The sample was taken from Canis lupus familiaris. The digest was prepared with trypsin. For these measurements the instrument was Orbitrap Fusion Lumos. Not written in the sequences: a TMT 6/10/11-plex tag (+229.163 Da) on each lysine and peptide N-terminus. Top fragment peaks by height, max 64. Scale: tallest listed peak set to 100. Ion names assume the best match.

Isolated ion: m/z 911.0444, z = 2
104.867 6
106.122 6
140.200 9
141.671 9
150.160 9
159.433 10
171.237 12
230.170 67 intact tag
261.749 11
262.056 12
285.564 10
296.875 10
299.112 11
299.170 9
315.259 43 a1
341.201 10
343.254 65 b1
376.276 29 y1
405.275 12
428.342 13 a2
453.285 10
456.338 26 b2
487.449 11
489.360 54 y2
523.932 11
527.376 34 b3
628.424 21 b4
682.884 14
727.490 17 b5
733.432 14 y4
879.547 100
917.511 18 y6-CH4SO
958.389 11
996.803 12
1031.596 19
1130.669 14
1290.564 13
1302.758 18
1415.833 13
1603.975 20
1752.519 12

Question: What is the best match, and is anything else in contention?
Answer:
- IIATVLM(+15.99)TEDIK, very strong, 99%

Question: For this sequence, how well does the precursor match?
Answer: The calculated m/z equals 911.0440; accordingly, the error equals +0.4 ppm.

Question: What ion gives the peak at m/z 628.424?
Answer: For m/z 628.424, the assignment is b4: the first 4 residues (IIAT), charge 1+.

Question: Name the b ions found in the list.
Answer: b1, b2, b3, b4 and b5.

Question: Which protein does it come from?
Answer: Eukaryotic translation initiation factor 4 gamma 1 (EIF4G1, A0A8C0TV87), residues 725 to 736.